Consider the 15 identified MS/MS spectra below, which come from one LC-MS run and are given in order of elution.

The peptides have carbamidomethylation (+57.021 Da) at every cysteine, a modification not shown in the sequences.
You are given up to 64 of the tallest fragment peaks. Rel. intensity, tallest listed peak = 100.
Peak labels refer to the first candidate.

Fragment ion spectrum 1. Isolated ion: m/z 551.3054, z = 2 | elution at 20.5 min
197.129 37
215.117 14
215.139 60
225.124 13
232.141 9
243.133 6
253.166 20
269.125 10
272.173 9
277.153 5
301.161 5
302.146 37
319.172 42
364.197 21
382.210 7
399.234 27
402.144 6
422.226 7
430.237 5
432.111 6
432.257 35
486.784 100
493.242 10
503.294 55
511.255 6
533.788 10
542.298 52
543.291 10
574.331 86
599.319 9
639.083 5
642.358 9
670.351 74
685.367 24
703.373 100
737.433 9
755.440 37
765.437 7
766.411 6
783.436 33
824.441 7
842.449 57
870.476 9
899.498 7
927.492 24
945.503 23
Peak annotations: y(2) +GR at 232.141, y(3) +S at 319.172, y(4) +I at 432.257, y(5) +A at 503.294, y(6) +A at 574.331, y(7) +E at 703.373, y(8)^2+ +R at 430.237, y(9)^2+ +L at 486.784, b(2) +EL at 243.133, b(3) +R at 399.234, b(5) +EA at 599.319, b(6) +A at 670.351, b(7) +I at 783.436, b(8) +S at 870.476, b(9) +G at 927.492, y(2)-NH3 at 215.117, y(3)-H2O at 301.161, y(3)-NH3 at 302.146, y(7)-H2O at 685.367, y(8)-NH3 at 842.449, b(2)-H2O at 225.124, b(3)-NH3 at 382.210, b(4)-NH3 at 511.255, b(7)-NH3 at 766.411, a(2) at 215.139, a(6) at 642.358, a(7) at 755.440, a(9) at 899.498, precursor-H2O^2+ at 542.298
Best hit: ELREAAISGR (confidence 99%)
Mass error: +2.2 ppm | Bond coverage: 9 of 9 | Observed mass: 1100.596 Da | Order not shown by the fragments: none

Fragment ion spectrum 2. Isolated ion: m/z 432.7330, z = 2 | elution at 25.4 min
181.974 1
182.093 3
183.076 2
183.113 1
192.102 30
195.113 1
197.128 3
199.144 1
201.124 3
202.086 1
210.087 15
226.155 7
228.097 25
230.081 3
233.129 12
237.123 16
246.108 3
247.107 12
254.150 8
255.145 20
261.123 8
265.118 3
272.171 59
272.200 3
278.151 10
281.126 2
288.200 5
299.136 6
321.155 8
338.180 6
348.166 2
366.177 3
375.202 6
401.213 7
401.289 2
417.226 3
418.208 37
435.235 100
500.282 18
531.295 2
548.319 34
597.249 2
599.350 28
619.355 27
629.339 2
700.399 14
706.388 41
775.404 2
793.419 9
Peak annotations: y(2) +YR at 338.180, y(3) +P at 435.235, y(4) +L at 548.319, y(5) +A at 619.355, y(6) +S at 706.388, y(7) +S at 793.419, b(3) +ASS at 246.108, y(2)-NH3 at 321.155, y(3)-H2O at 417.226, y(3)-NH3 at 418.208, y(4)-NH3 at 531.295, y(7)-H2O at 775.404, b(3)-H2O at 228.097, b(4)-H2O at 299.136, PY-CO internal at 233.129, PY internal at 261.123
Best hit: ASSALPYR (confidence 99%)
Mass error: +1.5 ppm | Bond coverage: 6 of 7 | Protein: Putative 40S ribosomal protein S13 (LMXM_19_0390, E9ARZ1) | Observed mass: 863.451 Da | Order not shown by the fragments: Y7-R8

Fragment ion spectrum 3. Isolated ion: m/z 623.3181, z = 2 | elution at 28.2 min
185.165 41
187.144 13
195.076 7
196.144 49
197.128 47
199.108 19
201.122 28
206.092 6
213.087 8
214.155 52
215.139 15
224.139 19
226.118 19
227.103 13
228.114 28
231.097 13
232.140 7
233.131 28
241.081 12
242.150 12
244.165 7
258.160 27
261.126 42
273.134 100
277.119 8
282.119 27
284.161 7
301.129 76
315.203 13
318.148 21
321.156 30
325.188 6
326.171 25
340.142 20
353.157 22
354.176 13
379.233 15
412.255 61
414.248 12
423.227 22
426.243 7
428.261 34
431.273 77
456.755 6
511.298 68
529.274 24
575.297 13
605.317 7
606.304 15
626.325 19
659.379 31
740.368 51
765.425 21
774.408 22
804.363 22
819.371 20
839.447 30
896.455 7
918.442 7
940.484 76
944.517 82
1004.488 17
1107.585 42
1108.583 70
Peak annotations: y(2) +GR at 232.140, y(4) +PV at 428.261, y(5) +M[+15.9949] at 575.297, y(7) +ND at 804.363, y(9) +TV at 1004.488, b(2) +QI at 242.150, y(5)-CH4SO at 511.298, y(6)-CH4SO at 626.325, y(7)-CH4SO at 740.368, y(9)-CH4SO at 940.484, b(2)-H2O at 224.139, b(3)-H2O at 325.188, b(3)-NH3 at 326.171, a(2) at 214.155, a(3) at 315.203
Best hit: QITVNDM[+15.9949]PVGR (confidence 90%)
Mass error: +2.7 ppm | Bond coverage: 5 of 10 | Observed mass: 1244.622 Da | Order not shown by the fragments: Q1-I2, T3-V4, N5-D6, P8-V9, G10-R11

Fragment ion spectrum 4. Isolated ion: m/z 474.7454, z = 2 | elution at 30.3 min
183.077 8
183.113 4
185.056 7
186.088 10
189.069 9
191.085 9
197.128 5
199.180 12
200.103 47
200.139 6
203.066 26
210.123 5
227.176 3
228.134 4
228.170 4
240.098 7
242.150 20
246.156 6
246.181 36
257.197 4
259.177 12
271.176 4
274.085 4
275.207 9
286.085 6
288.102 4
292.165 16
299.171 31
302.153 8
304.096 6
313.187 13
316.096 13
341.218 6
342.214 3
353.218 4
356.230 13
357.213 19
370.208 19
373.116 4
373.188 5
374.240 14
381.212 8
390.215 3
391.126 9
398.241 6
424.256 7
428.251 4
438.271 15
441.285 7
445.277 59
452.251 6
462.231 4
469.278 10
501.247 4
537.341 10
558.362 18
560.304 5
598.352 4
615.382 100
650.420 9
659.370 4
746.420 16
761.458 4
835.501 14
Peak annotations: y(2) +VK at 246.181, y(3) +Q at 374.240, y(4) +A at 445.277, y(5) +I at 558.362, y(6) +G at 615.382, y(7) +M at 746.420, b(2) +DS at 203.066, b(4) +MG at 391.126, y(2)-H2O at 228.170, y(3)-H2O at 356.230, y(3)-NH3 at 357.213, y(4)-NH3 at 428.251, y(6)-NH3 at 598.352, b(2)-H2O at 185.056, b(3)-H2O at 316.096, b(4)-H2O at 373.116, MG internal at 189.069, AQ internal at 200.103, QV-CO internal at 200.139, QV internal at 228.134, GIA internal at 242.150, AQV internal at 299.171, MGI internal at 302.153, IAQ internal at 313.187, GIAQ internal at 370.208, MGIA internal at 373.188
Best hit: DSMGIAQVK (confidence 99%)
Mass error: +1.7 ppm | Bond coverage: 6 of 8 | Protein: Putative 40S ribosomal protein S13 (LMXM_19_0390, E9ARZ1) | Observed mass: 947.476 Da | Order not shown by the fragments: D1-S2, V8-K9

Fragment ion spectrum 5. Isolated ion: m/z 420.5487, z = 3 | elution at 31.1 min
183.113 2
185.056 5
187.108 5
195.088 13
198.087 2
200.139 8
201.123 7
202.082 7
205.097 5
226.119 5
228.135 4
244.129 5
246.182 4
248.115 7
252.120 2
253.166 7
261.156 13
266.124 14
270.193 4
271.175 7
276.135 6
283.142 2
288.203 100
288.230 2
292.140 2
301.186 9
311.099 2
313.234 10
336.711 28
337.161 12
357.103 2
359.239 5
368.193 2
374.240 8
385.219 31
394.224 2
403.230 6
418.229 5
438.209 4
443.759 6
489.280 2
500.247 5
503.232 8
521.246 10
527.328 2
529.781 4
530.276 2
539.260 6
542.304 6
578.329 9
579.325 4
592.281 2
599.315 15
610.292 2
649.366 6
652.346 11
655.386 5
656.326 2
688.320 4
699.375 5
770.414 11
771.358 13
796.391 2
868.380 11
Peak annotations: y(2) +IR at 288.203, y(3) +D at 403.230, y(5)^2+ +LR at 336.711, y(6)^2+ +D at 394.224, y(7)^2+ +V at 443.759, y(9)^2+ +GD at 529.781, b(2) +SN at 202.082, y(2)-H2O at 270.193, y(2)-NH3 at 271.175, y(3)-H2O at 385.219, y(4)-NH3 at 542.304, y(5)-NH3 at 655.386, y(6)-NH3 at 770.414, b(2)-NH3 at 185.056, b(4)-NH3 at 357.103, DLRD internal at 500.247
Best hit: SNGDVDLRDIR (confidence 99%)
Mass error: -1.8 ppm | Bond coverage: 6 of 10 | Protein: T-complex protein 1 subunit delta (LMXM_21_1090, E9AV93) | Observed mass: 1258.624 Da | Order not shown by the fragments: S1-N2, G3-D4, L7-R8, I10-R11

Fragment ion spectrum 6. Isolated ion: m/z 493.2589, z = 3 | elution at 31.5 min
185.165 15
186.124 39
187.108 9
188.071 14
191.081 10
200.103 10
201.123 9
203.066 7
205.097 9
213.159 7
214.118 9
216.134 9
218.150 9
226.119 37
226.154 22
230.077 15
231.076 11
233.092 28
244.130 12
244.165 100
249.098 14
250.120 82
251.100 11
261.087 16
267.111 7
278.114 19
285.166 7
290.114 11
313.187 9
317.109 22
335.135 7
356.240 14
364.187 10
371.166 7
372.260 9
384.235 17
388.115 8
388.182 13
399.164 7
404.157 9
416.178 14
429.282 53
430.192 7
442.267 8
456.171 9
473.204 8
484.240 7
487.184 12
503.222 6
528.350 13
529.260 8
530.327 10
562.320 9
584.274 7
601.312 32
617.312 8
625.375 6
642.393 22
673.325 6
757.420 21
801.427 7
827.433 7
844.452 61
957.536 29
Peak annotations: y(2) +PK at 244.165, y(3) +K at 372.260, y(4) +G at 429.282, y(5) +V at 528.350, y(6) +N at 642.393, y(7) +D at 757.420, y(8) +S at 844.452, y(9) +L at 957.536, b(2) +NY at 278.114, b(3) +G at 335.135, y(2)-H2O at 226.154, y(6)-NH3^2+ at 313.187, y(8)-NH3 at 827.433, b(2)-NH3 at 261.087, b(4)-H2O at 404.157, b(5)-H2O at 503.222, a(2) at 250.120, VL-CO internal at 185.165, GK internal at 186.124, SV internal at 187.108, LS internal at 201.123, SD internal at 203.066, VL internal at 213.159, NV internal at 214.118, GSV-H2O internal at 226.119, DN internal at 230.077, GSV internal at 244.130, SDN internal at 317.109, SDNV internal at 416.178, LSDN internal at 430.192
Best hit: NYGSVLSDNVGKPK (confidence 99%)
Mass error: -1.6 ppm | Bond coverage: 10 of 13 | Protein: Uncharacterized protein (LMXM_32_2240, E9B463) | Observed mass: 1476.755 Da | Order not shown by the fragments: N1-Y2, S4-V5, P13-K14

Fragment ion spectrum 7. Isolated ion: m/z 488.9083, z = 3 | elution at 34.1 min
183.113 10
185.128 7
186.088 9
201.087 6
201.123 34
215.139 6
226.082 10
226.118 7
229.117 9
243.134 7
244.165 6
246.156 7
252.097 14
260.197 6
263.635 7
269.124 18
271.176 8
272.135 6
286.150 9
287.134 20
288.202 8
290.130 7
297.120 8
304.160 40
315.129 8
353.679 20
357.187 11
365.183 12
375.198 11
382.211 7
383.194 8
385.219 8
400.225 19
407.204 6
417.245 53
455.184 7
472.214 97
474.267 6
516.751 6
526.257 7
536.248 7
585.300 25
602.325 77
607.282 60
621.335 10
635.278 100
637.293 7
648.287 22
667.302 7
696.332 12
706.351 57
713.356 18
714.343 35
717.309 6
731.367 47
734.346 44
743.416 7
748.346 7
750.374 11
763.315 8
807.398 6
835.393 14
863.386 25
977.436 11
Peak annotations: y(2) +ER at 304.160, y(3) +L at 417.245, y(5) +NA at 602.325, y(6) +E at 731.367, b(2) +AE at 201.087, b(3) +R at 357.187, b(4) +D at 472.214, b(5) +Y at 635.278, b(6) +V at 734.346, b(7) +E at 863.386, b(8) +N at 977.436, y(2)-H2O at 286.150, y(2)-NH3 at 287.134, y(5)-NH3 at 585.300, y(6)-H2O at 713.356, y(6)-NH3 at 714.343, y(7)-NH3^2+ at 407.204, b(4)-NH3 at 455.184, b(11)-NH3^2+ at 637.293, a(5) at 607.282, a(6) at 706.351, a(7) at 835.393, AL internal at 185.128, NA internal at 186.088, VE-CO internal at 201.123, LE-CO internal at 215.139, VE internal at 229.117, LE internal at 243.134, RD internal at 272.135, ENA-H2O internal at 297.120, ENA internal at 315.129
Best hit: AERDYVENALER (confidence 99%)
Mass error: +1.8 ppm | Bond coverage: 9 of 11 | Protein: Uncharacterized protein (LMXM_14_1220, E9APW9) | Observed mass: 1463.703 Da | Order not shown by the fragments: A1-E2, E11-R12

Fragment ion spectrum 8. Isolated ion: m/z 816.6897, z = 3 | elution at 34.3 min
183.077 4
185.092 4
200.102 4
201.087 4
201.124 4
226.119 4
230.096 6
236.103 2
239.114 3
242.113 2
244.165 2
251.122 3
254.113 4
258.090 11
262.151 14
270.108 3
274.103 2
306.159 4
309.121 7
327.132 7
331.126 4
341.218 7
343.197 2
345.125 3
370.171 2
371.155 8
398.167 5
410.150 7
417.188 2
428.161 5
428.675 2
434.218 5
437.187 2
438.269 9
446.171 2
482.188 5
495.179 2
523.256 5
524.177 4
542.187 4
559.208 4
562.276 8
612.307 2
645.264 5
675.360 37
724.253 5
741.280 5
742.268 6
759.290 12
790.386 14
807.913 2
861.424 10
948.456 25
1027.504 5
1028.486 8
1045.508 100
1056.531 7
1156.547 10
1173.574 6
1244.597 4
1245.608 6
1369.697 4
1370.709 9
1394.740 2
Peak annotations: y(2) +MR at 306.159, y(3) +Q at 434.218, y(4) +Q at 562.276, y(5) +L at 675.360, y(6) +D at 790.386, y(7) +A at 861.424, y(8) +S at 948.456, y(9) +P at 1045.508, y(9)^2+ at 523.256, y(10) +Q at 1173.574, y(11) +A at 1244.597, b(2) +EA at 201.087, b(8) at 759.290, y(3)-NH3 at 417.188, y(9)-H2O at 1027.504, y(9)-NH3 at 1028.486, y(10)-NH3 at 1156.547, b(2)-H2O at 183.077, b(3)-H2O at 270.108, b(4)-H2O at 327.132, b(5)-H2O at 398.167, b(8)-H2O at 741.280, b(8)-NH3 at 742.268, PS internal at 185.092, AQ internal at 200.102, QP internal at 226.119, PC-CO internal at 230.096, PC internal at 258.090, SAD internal at 274.103, SGAD internal at 331.126, PCS internal at 345.125, PSAD internal at 371.155, PCST internal at 446.171, PCSTAQ internal at 645.264, y(11) M+1 at 1245.608
Best hit: EASGADNNPCSTAQPSADLQQMR (confidence 99%)
Mass error: +1.3 ppm | Bond coverage: 12 of 22 | Protein: Soluble NSF attachment protein, SNAP family protein (LMXM_02_0310, E9AJJ4) | Observed mass: 2447.047 Da | Order not shown by the fragments: E1-A2, S3-N8, P9-T12, M22-R23

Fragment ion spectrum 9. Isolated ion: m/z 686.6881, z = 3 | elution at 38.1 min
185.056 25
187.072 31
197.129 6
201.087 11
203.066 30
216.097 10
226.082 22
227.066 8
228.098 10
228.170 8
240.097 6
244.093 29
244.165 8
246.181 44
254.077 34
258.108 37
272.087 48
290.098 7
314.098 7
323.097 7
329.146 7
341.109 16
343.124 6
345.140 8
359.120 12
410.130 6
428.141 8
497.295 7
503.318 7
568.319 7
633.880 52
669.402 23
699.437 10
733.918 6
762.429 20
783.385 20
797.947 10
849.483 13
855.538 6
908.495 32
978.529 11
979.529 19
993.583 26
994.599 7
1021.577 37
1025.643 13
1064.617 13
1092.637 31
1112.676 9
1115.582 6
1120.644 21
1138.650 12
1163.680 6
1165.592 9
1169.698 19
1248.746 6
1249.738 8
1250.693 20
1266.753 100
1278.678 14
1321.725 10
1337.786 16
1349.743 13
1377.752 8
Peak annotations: y(2) +VK at 246.181, y(5) +SGI at 503.318, y(7) +PV at 699.437, y(8) +R at 855.538, y(10) +GI at 1025.643, y(11) +S at 1112.676, y(12) +G at 1169.698, y(13) +P at 1266.753, y(13)^2+ at 633.880, y(14) +A at 1337.786, y(14)^2+ at 669.402, y(15)^2+ +E at 733.918, y(16)^2+ +G at 762.429, y(17)^2+ +A at 797.947, b(2) +DS at 203.066, b(3) +S at 290.098, y(2)-H2O at 228.170, y(13)-H2O at 1248.746, b(2)-H2O at 185.056, b(3)-H2O at 272.087, b(4)-H2O at 359.120, GE internal at 187.072, PV internal at 197.129, EA internal at 201.087, SAG internal at 216.097, AGE-H2O internal at 240.097, AGE internal at 258.108, AGEA internal at 329.146, SAGE internal at 345.140, PGSGIR internal at 568.319
Best hit: DSSSSAGEAPGSGIRPVSGIVK (confidence 99%)
Mass error: +1.7 ppm | Bond coverage: 14 of 21 | Protein: Cytochrome b5 heme-binding domain-containing protein (LMXM_33_3050, E9B594) | Observed mass: 2057.042 Da | Order not shown by the fragments: D1-S2, G13-I14, P16-V17, S18-I20, V21-K22

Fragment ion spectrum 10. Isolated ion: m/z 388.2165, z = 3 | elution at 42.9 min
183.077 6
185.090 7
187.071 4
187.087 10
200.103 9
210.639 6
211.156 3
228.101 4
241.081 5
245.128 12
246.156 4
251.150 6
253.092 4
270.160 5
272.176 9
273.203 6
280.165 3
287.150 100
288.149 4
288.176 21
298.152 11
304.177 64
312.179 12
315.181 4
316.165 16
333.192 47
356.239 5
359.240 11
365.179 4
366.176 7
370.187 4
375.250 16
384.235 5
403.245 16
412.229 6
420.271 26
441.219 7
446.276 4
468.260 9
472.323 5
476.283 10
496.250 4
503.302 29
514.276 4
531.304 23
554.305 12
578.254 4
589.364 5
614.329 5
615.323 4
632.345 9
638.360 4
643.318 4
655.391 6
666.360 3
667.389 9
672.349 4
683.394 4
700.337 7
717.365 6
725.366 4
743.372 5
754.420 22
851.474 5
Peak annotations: y(2) +WK at 333.192, y(3) +L at 446.276, y(4) +G at 503.302, y(5) +E at 632.345, b(2) +FR at 304.177, b(3) +V at 403.245, b(4) +Q at 531.304, b(6) +EG at 717.365, y(2)-H2O at 315.181, y(2)-NH3 at 316.165, y(5)-H2O at 614.329, y(6)-NH3 at 743.372, b(2)-NH3 at 287.150, b(4)-NH3 at 514.276, b(5)-NH3 at 643.318, b(6)-NH3 at 700.337, a(3) at 375.250, EG internal at 187.071, RVQ internal at 384.235
Best hit: FRVQEGLWK (confidence 99%)
Mass error: -1.6 ppm | Bond coverage: 6 of 8 | Protein: Dynein heavy chain, cytoplasmic (LMXM_25_0980, E9AXH6) | Observed mass: 1161.628 Da | Order not shown by the fragments: F1-R2, W8-K9
Looks chimeric with: IHDPDLLLAR (3+, m/z 388.22): y(2) at 246.156, b(2) at 251.150, y(3) at 359.240, b(3) at 366.176, y(4) at 472.323, b(5) at 578.254

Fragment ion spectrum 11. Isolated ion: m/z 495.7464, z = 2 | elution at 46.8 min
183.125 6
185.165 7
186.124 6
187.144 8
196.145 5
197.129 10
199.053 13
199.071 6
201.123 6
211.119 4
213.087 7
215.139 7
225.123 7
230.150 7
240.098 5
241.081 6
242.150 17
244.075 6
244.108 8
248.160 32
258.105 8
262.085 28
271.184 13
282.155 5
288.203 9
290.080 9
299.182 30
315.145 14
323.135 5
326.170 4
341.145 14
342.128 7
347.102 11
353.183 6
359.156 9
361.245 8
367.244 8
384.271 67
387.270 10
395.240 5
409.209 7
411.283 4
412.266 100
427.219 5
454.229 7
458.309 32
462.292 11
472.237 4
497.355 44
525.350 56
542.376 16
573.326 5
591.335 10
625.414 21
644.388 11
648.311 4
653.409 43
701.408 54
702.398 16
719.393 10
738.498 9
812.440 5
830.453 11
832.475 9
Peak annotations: y(2) +LR at 288.203, y(3) +V at 387.270, y(4) +A at 458.309, y(5) +W at 644.388, y(6) +G at 701.408, y(7) +E at 830.453, b(2) +CE at 290.080, b(3) +G at 347.102, y(7)-H2O at 812.440, a(2) at 262.085
Best hit: CEGWAVLR (confidence 99%)
Mass error: +3.0 ppm | Bond coverage: 6 of 7 | Protein: MORN repeat-containing protein 3 (LMXM_31_0420, E9B2G3) | Observed mass: 989.478 Da | Order not shown by the fragments: L7-R8
Looks chimeric with: RAAILQLQETITK (3+, m/z 495.63): y(2) at 248.160, b(3) at 299.182, y(3) at 361.245, b(4) at 412.266, y(4) at 462.292, b(5) at 525.350, y(5) at 591.335, b(6) at 653.409, y(6) at 719.393, y(7) at 832.475

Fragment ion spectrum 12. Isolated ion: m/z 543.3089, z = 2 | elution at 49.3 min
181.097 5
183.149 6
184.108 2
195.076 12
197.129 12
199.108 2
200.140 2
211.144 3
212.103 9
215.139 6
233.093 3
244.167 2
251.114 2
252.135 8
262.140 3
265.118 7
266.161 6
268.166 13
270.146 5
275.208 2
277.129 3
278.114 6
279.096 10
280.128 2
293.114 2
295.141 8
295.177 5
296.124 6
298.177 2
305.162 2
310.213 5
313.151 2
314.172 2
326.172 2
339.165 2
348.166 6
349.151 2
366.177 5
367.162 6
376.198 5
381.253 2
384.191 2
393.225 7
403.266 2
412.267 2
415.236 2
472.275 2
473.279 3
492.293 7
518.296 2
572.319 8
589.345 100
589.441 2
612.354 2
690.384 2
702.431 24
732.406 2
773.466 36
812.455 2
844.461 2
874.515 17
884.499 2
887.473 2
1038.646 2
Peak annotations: y(3) +AFR at 393.225, y(4) +V at 492.293, y(5) +P at 589.345, y(5)^2+ at 295.177, y(6) +L at 702.431, y(7) +A at 773.466, y(8) +T at 874.515, b(2) +NP at 212.103, b(3) +T at 313.151, b(4) +A at 384.191, y(2)-NH3 at 305.162, y(3)-NH3 at 376.198, y(5)-NH3 at 572.319, b(2)-NH3 at 195.076, b(3)-H2O at 295.141, b(3)-NH3 at 296.124, b(4)-H2O at 366.177, b(4)-NH3 at 367.162, a(2) at 184.108, PT-H2O internal at 181.097, LP-CO internal at 183.149, PV internal at 197.129, PT internal at 199.108, LP internal at 211.144, PTA-H2O internal at 252.135, PVA internal at 268.166, PTA internal at 270.146, LPV internal at 310.213, PVAF internal at 415.236
Best hit: NPTALPVAFR (confidence 99%)
Mass error: +0.3 ppm | Bond coverage: 6 of 9 | Protein: Abnormal spindle-like microcephaly-associated protein ASH domain-containing protein (LMXM_36_2880, E9AT66) | Observed mass: 1084.603 Da | Order not shown by the fragments: N1-P2, A8-R10

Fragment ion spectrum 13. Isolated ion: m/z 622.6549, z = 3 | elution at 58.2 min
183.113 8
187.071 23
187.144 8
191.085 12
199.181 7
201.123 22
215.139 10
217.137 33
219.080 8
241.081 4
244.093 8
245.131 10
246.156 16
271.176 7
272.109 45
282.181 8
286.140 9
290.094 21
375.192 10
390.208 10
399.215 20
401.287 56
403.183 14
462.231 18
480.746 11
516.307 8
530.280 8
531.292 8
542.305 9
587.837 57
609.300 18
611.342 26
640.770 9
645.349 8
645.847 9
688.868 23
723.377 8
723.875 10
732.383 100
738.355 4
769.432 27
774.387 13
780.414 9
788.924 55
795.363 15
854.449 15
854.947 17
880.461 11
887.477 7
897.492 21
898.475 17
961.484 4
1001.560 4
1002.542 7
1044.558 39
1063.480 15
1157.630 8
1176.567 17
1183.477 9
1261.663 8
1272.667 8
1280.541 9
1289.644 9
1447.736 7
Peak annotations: y(3) +LIR at 401.287, y(8)^2+ at 531.292, y(9)^2+ +I at 587.837, y(10)^2+ +D at 645.349, y(11)^2+ +S at 688.868, y(12)^2+ +S at 732.383, y(13)^2+ +L at 788.924, y(14)^2+ +M at 854.449, y(2)-NH3 at 271.176, y(6)-NH3 at 769.432, y(7)-NH3 at 897.492, y(8)-NH3 at 1044.558, y(10)-NH3 at 1272.667, y(12)-H2O^2+ at 723.377, y(12)-NH3^2+ at 723.875, y(13)-NH3^2+ at 780.414, b(3)-H2O at 272.109, b(10)-NH3 at 1063.480, LS-H2O internal at 183.113, SM-CO internal at 191.085, LS internal at 201.123, ML-CO internal at 217.137, SM internal at 219.080, ML internal at 245.131, LSSD internal at 403.183, y(10)^2+ M+1 at 645.847, y(14)^2+ M+1 at 854.947
Best hit: ASMLSSDIFQNRDLIR (confidence 99%)
Mass error: -2.0 ppm | Bond coverage: 8 of 15 | Protein: NAD-specific glutamate dehydrogenase (LMXM_15_1010, E9AQA0) | Observed mass: 1864.943 Da | Order not shown by the fragments: A1-S2, F9-D13, L14-R16

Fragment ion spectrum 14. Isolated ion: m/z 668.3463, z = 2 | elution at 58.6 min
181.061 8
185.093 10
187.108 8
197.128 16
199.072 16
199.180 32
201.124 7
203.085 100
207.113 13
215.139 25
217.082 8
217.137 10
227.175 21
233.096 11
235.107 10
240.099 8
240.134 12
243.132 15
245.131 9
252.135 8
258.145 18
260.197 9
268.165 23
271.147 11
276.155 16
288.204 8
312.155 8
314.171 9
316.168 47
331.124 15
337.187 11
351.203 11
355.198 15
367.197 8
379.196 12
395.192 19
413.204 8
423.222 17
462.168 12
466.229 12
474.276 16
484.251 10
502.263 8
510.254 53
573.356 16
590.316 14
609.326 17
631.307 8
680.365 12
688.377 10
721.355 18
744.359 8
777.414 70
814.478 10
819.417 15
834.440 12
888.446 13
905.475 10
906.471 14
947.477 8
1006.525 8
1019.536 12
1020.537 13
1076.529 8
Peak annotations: y(2) +LK at 260.197, y(5) +TND at 590.316, y(6) +M at 721.355, y(7) +L at 834.440, y(8) +A at 905.475, y(9) +T at 1006.525, b(2) +ES at 217.082, y(8)-NH3 at 888.446, b(2)-H2O at 199.072, b(3)-H2O at 312.155, b(4)-H2O at 413.204
Best hit: ESLTALMTNDLK (confidence 90%)
Mass error: +2.2 ppm | Bond coverage: 7 of 11 | Protein: CCR4-NOT transcription complex subunit 1 (LMXM_21_0800, E9AV48) | Observed mass: 1334.678 Da | Order not shown by the fragments: E1-S2, T8-D10, L11-K12

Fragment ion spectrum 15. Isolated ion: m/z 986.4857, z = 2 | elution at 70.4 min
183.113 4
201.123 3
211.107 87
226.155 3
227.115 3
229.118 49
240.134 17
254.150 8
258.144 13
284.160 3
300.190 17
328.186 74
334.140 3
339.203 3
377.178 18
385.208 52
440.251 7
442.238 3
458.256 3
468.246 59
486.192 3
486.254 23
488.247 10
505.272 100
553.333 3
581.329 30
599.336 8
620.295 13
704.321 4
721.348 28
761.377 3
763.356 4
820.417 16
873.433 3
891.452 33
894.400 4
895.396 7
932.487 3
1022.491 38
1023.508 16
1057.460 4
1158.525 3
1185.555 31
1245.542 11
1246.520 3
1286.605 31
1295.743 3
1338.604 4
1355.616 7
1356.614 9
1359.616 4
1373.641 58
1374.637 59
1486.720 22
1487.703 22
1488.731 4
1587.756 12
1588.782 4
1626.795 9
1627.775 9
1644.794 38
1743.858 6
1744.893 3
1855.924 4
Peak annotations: y(4) at 505.272, y(5) +D at 620.295, y(6) +T at 721.348, y(7) +V at 820.417, y(8) +A at 891.452, y(9) +M at 1022.491, y(10) +Y at 1185.555, y(11) +T at 1286.605, y(12) +S at 1373.641, y(13) +L at 1486.720, y(14) +T at 1587.756, y(15) +G at 1644.794, y(16) +V at 1743.858, b(2) +[+42.0106]-SV at 229.118, b(3) +V at 328.186, b(4) +G at 385.208, b(5) +T at 486.254, b(6) +L at 599.336, y(4)-NH3 at 488.247, y(6)-NH3 at 704.321, y(8)-H2O at 873.433, y(12)-H2O at 1355.616, y(12)-NH3 at 1356.614, y(15)-NH3 at 1627.775, b(2)-H2O at 211.107, b(5)-H2O at 468.246, b(6)-H2O at 581.329, a(2) at 201.123, a(3) at 300.190, VGT-H2O internal at 240.134, VGT internal at 258.144, y(12) M+1 at 1374.637
Best hit: [+42.0106]-SVVGTLSTYMAVTDSRDK (confidence 99%)
Mass error: -2.6 ppm | Bond coverage: 13 of 17 | Protein: Glycosomal membrane like protein (LMXM_24_0150, E9AWK4) | Observed mass: 1970.957 Da | Order not shown by the fragments: S1-V2, S15-K18

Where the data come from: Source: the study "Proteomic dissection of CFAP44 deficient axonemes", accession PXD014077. The sample is from Leishmania mexicana MHOM/GT/2001/U1103. Protease for the digest: trypsin. The mass spectrometer used was Q Exactive, with HCD as the fragmentation method.